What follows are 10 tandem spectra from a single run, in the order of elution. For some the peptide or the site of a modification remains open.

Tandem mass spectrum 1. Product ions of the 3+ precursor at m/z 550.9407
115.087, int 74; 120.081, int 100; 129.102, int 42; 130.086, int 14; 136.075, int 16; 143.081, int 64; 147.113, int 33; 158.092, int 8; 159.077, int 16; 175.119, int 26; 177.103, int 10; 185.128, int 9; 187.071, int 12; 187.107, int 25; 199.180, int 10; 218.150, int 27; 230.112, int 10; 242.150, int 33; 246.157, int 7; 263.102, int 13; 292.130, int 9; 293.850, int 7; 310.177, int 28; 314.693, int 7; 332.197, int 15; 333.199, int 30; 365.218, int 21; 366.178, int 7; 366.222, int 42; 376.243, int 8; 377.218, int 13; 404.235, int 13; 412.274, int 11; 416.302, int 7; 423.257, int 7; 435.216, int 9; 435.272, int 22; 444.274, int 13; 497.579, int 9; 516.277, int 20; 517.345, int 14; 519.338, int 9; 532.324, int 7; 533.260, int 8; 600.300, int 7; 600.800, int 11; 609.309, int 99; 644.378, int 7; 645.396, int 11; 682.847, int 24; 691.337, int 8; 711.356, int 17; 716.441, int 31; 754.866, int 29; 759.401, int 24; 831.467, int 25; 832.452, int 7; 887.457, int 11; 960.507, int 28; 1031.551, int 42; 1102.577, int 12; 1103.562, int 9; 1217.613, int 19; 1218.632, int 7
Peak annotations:
147.113 → y1 +K
416.302 → y3 +LR
517.345 → y4 +T
645.396 → y5 +Q
716.441 → y6 +A
831.467 → y7 +D
960.507 → y8 +E
1031.551 → y9 +A
516.277 → y9++
1102.577 → y10 +A
1217.613 → y11 +N(+0.98)
609.309 → y11++
682.847 → y12++ +F
711.356 → y13++ +G
754.866 → y14++ +S
143.081 → b2 +AA
230.112 → b3 +S
129.102 → y1-H2O
130.086 → y1-NH3
314.693 → y5-NH3++
600.300 → y11-H2O++
600.800 → y11-NH3++
115.087 → a2
159.077 → int(AS)
187.071 → int(N(+0.98)A)
263.102 → int(FN(+0.98))
292.130 → int(SGF)
120.081 → Imm-F
Matches:
* AASGFN(+0.98)AAEDAQTLRK (confidence 95%)
Matched intensity: 60% | Source protein: Annexin A4 (ANXA4, P13214) | Precursor neutral mass: 1649.800 Da

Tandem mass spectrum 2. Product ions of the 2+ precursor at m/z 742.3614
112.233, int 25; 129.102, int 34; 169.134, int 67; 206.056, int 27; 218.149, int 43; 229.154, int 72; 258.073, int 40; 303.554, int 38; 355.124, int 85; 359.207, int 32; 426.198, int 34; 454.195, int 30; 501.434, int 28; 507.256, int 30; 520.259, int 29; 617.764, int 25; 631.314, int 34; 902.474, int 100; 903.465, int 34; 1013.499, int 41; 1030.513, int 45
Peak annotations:
218.149 → y2 +AK
631.314 → y5 +HFE
902.474 → y8 +GTI
1030.513 → y9 +Q
258.073 → b3 +(+27.99)-GDG
355.124 → b4 +P
454.195 → b5 +V
129.102 → y1-H2O
1013.499 → y9-NH3
507.256 → y9-NH3++
426.198 → a5
Matches:
* (+27.99)-GDGPVQGTIHFEAK (confidence 40%)
Precursor neutral mass: 1482.708 Da

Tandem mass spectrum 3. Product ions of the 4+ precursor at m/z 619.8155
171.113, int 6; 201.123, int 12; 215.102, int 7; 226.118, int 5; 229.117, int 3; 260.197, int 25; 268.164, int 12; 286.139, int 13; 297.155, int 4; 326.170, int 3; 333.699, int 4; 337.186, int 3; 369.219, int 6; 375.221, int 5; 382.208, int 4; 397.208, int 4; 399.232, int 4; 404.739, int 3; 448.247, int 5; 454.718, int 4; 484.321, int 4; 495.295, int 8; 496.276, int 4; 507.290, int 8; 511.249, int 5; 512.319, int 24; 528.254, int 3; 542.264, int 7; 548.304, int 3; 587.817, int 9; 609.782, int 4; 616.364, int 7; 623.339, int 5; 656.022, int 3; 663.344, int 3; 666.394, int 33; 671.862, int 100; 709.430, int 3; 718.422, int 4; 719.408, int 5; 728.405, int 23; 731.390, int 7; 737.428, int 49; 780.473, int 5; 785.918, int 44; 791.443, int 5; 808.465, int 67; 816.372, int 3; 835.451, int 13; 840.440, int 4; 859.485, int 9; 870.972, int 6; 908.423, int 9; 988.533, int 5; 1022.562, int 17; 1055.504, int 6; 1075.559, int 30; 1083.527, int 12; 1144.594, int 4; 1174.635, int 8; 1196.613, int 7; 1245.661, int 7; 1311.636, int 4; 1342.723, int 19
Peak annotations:
548.304 → y5
908.423 → y9
454.718 → y9++
1055.504 → y10 +F
528.254 → y10++
609.782 → y11++ +Y
268.164 → b3 +GPL
718.422 → b7
1144.594 → b11
399.232 → b8-H2O++
Matches:
* GPLLHISPAEELYFGSTDSGEKK picked at isotope +1 (confidence 90%)
Matched intensity: 7% | Source protein: Motile sperm domain containing 2 (MOSPD2, A0AAA9T770) | Precursor neutral mass: 2475.233 Da (M+1 peak)

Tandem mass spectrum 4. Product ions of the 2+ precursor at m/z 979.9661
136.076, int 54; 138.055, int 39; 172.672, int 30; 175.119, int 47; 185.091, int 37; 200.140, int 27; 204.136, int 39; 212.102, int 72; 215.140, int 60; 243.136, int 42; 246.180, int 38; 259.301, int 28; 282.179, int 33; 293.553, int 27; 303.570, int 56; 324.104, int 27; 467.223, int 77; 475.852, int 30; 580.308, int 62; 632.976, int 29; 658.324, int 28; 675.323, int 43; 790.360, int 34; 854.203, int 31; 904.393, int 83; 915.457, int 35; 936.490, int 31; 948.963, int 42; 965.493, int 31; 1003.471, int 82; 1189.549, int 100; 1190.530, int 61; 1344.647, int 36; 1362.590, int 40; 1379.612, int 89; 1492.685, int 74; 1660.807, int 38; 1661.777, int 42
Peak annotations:
246.180 → y2 +VK
675.323 → y6
790.360 → y7 +D
904.393 → y8 +N
1003.471 → y9 +V
1189.549 → y10 +W
1379.612 → y11 +W(+3.99)
1492.685 → y12 +L
1660.807 → y14 +PA
185.091 → b2 +SP
467.223 → b5 +NPA
580.308 → b6 +L
1362.590 → y11-NH3
212.102 → int(PN)
282.179 → int(PAL)
Matches:
* SPNPALW(+3.99)WVNDQGDEVK (confidence 90%)
Matched intensity: 51% | Source protein: Acyl-coenzyme A synthetase ACSM1, mitochondrial (ACSM1, Q9BEA2) | Precursor neutral mass: 1957.918 Da

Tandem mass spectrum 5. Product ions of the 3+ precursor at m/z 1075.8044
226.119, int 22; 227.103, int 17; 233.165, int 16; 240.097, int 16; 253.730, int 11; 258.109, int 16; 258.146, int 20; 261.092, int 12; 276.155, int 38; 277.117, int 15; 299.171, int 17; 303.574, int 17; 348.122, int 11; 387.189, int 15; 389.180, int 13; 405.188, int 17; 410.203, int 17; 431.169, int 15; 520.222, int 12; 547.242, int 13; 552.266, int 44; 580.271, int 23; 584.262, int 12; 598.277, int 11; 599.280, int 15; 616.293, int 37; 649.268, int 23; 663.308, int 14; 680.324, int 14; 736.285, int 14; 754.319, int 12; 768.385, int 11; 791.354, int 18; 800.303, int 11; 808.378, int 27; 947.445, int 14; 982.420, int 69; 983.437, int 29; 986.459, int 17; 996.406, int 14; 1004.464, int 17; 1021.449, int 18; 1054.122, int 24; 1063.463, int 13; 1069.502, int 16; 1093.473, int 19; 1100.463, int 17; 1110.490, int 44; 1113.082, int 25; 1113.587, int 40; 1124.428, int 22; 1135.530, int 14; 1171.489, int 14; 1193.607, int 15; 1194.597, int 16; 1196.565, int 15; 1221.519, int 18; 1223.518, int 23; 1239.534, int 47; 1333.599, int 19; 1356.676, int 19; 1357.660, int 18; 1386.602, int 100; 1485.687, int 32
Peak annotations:
276.155 → y2 +EK
552.266 → y4 +FE
680.324 → y5 +Q
808.378 → y6 +Q
982.420 → y7 +C(+71.04)
1110.490 → y8 +Q
1239.534 → y9 +E
1386.602 → y10 +F
1485.687 → y11 +V
616.293 → b6
1004.464 → b9 +PQY
258.146 → y2-H2O
387.189 → y3-H2O
663.308 → y5-NH3
791.354 → y6-NH3
1093.473 → y8-NH3
547.242 → y8-NH3++
1221.519 → y9-H2O
410.203 → b4-H2O
598.277 → b6-H2O
986.459 → b9-H2O
226.119 → int(PQ)
240.097 → int(EQ-H2O)
258.109 → int(EQ)
261.092 → int(ME)
277.117 → int(FE)
299.171 → int(LGQ)
348.122 → int(MES)
389.180 → int(PQY)
431.169 → int(QC(+71.04)Q)
520.222 → int(PQYM)
649.268 → int(PQYME)
599.280 → b6-H2O isotope
Matches:
* ELGQSTPQYMESMEQVFEQC(+71.04)QQFEEK picked at isotope +1 (confidence 90%)
Matched intensity: 60% | Source protein: Protein kinase C and casein kinase substrate in neurons 2 (PACSIN2, Q1RMR9) | Precursor neutral mass: 3224.391 Da (M+1 peak)

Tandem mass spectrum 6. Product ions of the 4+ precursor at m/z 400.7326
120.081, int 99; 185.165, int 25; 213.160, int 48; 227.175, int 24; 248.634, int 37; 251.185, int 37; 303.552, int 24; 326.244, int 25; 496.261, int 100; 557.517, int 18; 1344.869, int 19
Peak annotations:
496.261 → y4
248.634 → y4++
213.160 → b2 +VL
326.244 → b3 +L
185.165 → a2
227.175 → int(LL)
120.081 → Imm-F
Matches:
* VLLLEQFFLPHSR picked at isotope +1 (confidence 75%)
Precursor neutral mass: 1598.901 Da (M+1 peak)

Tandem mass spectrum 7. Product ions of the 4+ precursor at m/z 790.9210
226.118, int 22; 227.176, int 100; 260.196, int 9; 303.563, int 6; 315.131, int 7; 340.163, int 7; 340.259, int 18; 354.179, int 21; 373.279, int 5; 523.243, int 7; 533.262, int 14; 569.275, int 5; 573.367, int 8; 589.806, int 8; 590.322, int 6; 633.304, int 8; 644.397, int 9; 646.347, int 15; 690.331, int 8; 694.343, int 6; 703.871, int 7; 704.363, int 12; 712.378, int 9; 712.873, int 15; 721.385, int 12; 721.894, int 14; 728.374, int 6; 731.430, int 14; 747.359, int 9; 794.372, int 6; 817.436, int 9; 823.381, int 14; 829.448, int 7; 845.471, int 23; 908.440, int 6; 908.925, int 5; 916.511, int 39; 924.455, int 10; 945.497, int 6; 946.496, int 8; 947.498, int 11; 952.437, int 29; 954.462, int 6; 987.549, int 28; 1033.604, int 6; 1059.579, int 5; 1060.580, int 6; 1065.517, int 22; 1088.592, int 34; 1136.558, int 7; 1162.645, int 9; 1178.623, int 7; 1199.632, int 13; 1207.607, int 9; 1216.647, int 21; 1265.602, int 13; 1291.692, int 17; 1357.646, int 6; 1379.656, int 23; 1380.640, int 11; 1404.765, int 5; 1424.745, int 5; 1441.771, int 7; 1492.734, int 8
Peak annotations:
260.196 → y2 +LK
373.279 → y3 +L
573.367 → y5 +AE
644.397 → y6 +A
731.430 → y7 +S
845.471 → y8 +N
916.511 → y9 +A
987.549 → y10 +A
1088.592 → y11 +T
1216.647 → y12 +Q
1441.771 → y14 +PQ
721.385 → y14++
227.176 → b2 +LL
340.259 → b3 +I
1033.604 → b9
1162.645 → b10 +E
1291.692 → b11 +E
646.347 → b11++
1404.765 → b12 +I
1199.632 → y12-NH3
1424.745 → y14-NH3
712.378 → y14-H2O++
712.873 → y14-NH3++
226.118 → int(PQ)
315.131 → int(AEN)
340.163 → int(NPQ)
354.179 → int(PQQ)
Matches:
* LLIPDRDPLEEIAENPQQTAANSAAELLK picked at isotope +1 (confidence 95%)
Matched intensity: 58% | Source protein: Tensin 3 (TNS3, A0A3Q1MGZ2) | Precursor neutral mass: 3159.655 Da (M+1 peak)

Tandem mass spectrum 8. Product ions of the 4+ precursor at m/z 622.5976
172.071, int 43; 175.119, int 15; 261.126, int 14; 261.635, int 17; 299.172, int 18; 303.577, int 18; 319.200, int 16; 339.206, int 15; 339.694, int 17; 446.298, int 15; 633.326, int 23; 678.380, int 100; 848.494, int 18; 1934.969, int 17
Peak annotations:
319.200 → y3 +ATK
678.380 → y6 +PYV
339.694 → y6++
848.494 → y8 +AV
172.071 → b2 +GN
261.126 → int(PY)
299.172 → int(IGQ)
Matches:
* GNVINISSLVGAIGQSQAVPYVATK picked at isotope +1 (confidence 60%)
Precursor neutral mass: 2486.361 Da (M+1 peak)

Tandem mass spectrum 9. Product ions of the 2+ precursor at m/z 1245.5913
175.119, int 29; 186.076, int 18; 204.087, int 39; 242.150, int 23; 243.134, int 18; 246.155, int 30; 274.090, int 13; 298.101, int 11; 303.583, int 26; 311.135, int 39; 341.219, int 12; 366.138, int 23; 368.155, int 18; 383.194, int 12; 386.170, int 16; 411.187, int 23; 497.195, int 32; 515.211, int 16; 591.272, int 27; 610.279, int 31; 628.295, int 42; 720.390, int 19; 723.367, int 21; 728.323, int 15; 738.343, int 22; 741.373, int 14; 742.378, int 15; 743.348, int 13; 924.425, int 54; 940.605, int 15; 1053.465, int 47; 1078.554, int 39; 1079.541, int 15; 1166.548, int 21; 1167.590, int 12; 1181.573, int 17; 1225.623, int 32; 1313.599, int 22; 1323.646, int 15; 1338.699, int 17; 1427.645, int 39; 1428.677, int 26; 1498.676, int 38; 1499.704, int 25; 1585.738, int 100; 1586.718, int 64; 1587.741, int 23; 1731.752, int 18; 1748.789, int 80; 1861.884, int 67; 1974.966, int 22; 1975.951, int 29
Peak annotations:
175.119 → y1 +R
246.155 → y2 +A
591.272 → y5 +SEE
738.343 → y6 +F
924.425 → y7 +W
1053.465 → y8 +E
1166.548 → y9 +L
1313.599 → y10 +F
1427.645 → y11 +N
1498.676 → y12 +A
1585.738 → y13 +S
1748.789 → y14 +Y
1861.884 → y15 +L
1974.966 → y16 +I
386.170 → b4
515.211 → b5 +E
628.295 → b6 +I
741.373 → b7 +L
1323.646 → b12
1731.752 → y14-NH3
311.135 → b3-H2O
368.155 → b4-H2O
497.195 → b5-H2O
610.279 → b6-H2O
723.367 → b7-H2O
243.134 → int(EI)
742.378 → b7 isotope
Matches:
* EAQGEILYSANFLEWFSEEAR picked at isotope +1 (confidence 99%)
Matched intensity: 61% | Source protein: Succinate-semialdehyde dehydrogenase (ALDH5A1, A0AAA9TXM1) | Precursor neutral mass: 2489.168 Da (M+1 peak)

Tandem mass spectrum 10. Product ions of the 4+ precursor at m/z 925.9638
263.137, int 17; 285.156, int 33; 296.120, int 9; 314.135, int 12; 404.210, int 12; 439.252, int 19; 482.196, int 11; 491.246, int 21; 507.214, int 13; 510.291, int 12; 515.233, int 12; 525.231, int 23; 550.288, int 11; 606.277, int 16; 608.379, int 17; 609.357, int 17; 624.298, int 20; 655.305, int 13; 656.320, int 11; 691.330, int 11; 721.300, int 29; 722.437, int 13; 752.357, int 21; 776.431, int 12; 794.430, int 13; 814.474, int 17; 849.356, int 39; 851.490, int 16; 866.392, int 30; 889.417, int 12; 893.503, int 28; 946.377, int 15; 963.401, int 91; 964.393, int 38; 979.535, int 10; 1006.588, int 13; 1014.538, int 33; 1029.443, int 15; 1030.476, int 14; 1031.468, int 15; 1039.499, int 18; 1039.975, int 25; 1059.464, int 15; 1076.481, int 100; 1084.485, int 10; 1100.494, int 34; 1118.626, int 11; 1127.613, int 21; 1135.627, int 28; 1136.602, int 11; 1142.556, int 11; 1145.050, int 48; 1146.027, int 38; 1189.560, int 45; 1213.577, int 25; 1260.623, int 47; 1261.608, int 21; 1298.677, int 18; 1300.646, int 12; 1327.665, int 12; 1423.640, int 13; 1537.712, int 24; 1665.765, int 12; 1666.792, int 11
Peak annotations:
404.210 → y3 +QEK
491.246 → y4 +S
606.277 → y5 +D
721.300 → y6 +D
849.356 → y7 +Q
963.401 → y8 +N
482.196 → y8++
1076.481 → y9 +L
1189.560 → y10 +I
1260.623 → y11 +A
1537.712 → y13 +NY
1665.765 → y14 +Q
1039.499 → y18++
1145.050 → y20++ +PN
285.156 → b3 +GVQ
608.379 → b6 +PLL
794.430 → b8 +DA
893.503 → b9 +V
1006.588 → b10 +L
1135.627 → b11 +E
1298.677 → b12 +Y
946.377 → y8-NH3
1059.464 → y9-NH3
1030.476 → y18-H2O++
776.431 → b8-H2O
1118.626 → b11-NH3
314.135 → int(PSE)
439.252 → int(PLLD)
510.291 → int(PLLDA)
525.231 → int(PNPSE)
609.357 → int(PLLDAV)
624.298 → int(PNPSEV)
655.305 → int(PSEVQN)
Matches:
* GVQPLLDAVLEYLPNPSEVQNYAILNQDDSQEK picked at isotope +1 (confidence 90%)
* GVQPLLDAVLEYLPN(+0.98)PSEVQNYAILNQDDSQEK (confidence 5%)
Matched intensity: 61% | Source protein: Elongation factor G, mitochondrial (GFM1, A0AAA9TGR1) | Precursor neutral mass: 3699.826 Da (M+1 peak)

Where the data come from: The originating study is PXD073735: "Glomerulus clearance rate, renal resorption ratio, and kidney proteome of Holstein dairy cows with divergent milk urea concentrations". Sample source (organism): Bos taurus. Protease used: trypsin. The spectra were recorded on Q Exactive HF.